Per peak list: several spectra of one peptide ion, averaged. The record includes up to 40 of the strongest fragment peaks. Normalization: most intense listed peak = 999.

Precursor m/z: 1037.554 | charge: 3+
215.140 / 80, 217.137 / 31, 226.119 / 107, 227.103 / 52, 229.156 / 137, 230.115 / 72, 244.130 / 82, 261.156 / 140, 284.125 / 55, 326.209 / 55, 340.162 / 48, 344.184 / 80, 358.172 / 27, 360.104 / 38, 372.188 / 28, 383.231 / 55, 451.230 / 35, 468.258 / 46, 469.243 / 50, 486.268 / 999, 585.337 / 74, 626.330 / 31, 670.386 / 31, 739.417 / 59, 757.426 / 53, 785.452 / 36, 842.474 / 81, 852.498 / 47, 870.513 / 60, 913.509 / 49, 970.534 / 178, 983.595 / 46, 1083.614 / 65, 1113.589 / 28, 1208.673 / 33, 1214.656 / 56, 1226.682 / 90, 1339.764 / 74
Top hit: VLVGMGSILLDGAIVEDDVMIGAGSLVPQNK - 90%
Modified residues: none
Formula: C136H232N34O44S2
Share of listed intensity explained: 78%
Bond coverage: 14 of 30
Order not shown by the fragments: V1-I8, D11-A13, V15-V19, S25-L26, P28-Q29, N30-K31
Labelled peaks: int(PQ) (226.119) | y2-NH3 (244.130) | y2 (261.156) | int(PQN) (340.162) | int(EDD) (360.104) | y3-NH3 (372.188) | y4-H2O (468.258) | y4-NH3 (469.243) | y4 (486.268) | y5 (585.337) | b7-H2O (626.330) | b8-H2O (739.417) | b8 (757.426) | y7 (785.452) | y8 (842.474) | b9-H2O (852.498) | b9 (870.513) | y9 (913.509) | y10 (970.534) | b10 (983.595) | y11 (1083.614) | b13-H2O (1208.673) | y12 (1214.656) | b13 (1226.682) | b14 (1339.764)

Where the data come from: Organism(s): Escherichia coli. Peptides were fragmented with HCD.